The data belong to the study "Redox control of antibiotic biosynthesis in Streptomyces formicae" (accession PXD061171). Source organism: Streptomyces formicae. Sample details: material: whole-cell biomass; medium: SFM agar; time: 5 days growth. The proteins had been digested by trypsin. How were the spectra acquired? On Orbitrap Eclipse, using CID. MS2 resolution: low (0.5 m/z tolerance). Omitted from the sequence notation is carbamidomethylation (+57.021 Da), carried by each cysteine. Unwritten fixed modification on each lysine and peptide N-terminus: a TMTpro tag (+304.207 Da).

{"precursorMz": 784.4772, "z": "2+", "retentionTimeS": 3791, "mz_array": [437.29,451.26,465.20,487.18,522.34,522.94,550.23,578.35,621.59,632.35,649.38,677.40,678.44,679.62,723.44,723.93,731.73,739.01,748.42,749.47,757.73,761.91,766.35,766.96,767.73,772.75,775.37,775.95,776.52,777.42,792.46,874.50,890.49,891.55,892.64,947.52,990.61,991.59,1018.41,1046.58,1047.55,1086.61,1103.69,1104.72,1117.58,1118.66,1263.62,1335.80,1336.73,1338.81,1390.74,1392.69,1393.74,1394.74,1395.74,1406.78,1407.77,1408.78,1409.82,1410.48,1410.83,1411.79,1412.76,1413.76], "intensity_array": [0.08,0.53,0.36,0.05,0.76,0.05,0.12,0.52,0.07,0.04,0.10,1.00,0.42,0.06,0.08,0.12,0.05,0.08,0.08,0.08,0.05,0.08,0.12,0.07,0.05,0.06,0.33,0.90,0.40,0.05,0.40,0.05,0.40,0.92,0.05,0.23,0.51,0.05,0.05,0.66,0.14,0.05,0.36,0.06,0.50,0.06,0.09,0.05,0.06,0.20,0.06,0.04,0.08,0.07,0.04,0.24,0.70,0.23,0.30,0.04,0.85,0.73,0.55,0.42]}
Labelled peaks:
* 451.26 = y1 +K
* 522.34 = y2 +A
* 678.44 = y4 +GV
* 792.46 = y5 +N
* 891.55 = y6 +V
* 990.61 = y7 +V
* 1103.69 = y8 +I
* 465.20 = b1 +C
* 578.35 = b2 +I
* 677.40 = b3 +V
* 776.52 = b4 +V
* 890.49 = b5 +N
* 947.52 = b6 +G
* 1046.58 = b7 +V
* 1117.58 = b8 +A
* 874.50 = y6-NH3
* 1086.61 = y8-NH3
* 437.29 = a1
* 550.23 = a2
* 649.38 = a3
* 748.42 = a4
* 775.37 = p-H2O²⁺
* 679.62 = y4 isotope
* 777.42 = b4 isotope
* 892.64 = y6 isotope
* 991.59 = y7 isotope
* 1047.55 = b7 isotope
* 1104.72 = y8 isotope
* 1118.66 = b8 isotope
Best candidate: CIVVNGVAK
Estimated probability: 0.99
Modifications: only the fixed ones | Share of listed intensity explained: 58% | Cleavages seen: 8 of 8 | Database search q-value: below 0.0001 | Observed mass: 1566.940 Da